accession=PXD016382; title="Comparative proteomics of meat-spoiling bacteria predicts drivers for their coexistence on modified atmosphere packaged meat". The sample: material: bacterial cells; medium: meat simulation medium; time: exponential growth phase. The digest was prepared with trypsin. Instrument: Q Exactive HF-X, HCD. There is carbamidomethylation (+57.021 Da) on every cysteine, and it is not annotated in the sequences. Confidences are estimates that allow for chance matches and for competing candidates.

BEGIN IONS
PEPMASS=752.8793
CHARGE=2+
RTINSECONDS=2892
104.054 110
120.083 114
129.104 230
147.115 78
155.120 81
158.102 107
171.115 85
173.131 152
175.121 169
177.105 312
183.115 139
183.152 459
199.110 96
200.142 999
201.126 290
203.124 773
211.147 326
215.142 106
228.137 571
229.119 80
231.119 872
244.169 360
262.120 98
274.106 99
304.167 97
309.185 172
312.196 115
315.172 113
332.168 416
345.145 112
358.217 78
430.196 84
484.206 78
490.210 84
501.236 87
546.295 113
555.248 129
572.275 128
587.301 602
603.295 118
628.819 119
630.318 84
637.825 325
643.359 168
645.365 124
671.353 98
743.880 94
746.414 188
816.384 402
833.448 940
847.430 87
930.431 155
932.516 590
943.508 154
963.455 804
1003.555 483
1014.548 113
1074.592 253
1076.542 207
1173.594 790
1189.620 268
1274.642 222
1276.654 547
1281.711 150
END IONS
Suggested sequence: MVTPIFGEQEEPK
Estimated probability: 99%
Modifications: none | Elemental formula: C67H105N15O22S | Theoretical neutral mass: 1503.7279 Da | Protein: VOC family protein (RAK27_09415, A0AAW9K6J8) | Residues: 53-65 | Taxon: Carnobacterium maltaromaticum | Order taken from the database: M1-V2, G7-E8, Q9-E11
Labelled peaks:
y1 147.115
y2 244.169
y5 630.318
y7 816.384
y8 963.455
y9 1076.542
y10 1173.594
y10^2 587.301
y11 1274.642
y11^2 637.825
b2 231.119
b3 332.168
y1-H2O 129.104
y11-H2O^2 628.819
a2 203.124
p-H2O^2 743.880
internal TPI 312.196
internal PIF 358.217
Imm-M 104.054
Imm-F 120.083
Further peaks fit a co-eluting peptide: NLSDAAVSTVEIER, 2+, precursor 752.40. Ions: y1 175.121, b2 228.137, y2 304.167, b3 315.172, b4 430.196, b5 501.236, y4 546.295, b6 572.275, y5 645.365, y6 746.414, y7 833.448, y8 932.516, y9 1003.555, y10 1074.592, y11 1189.620, y12 1276.654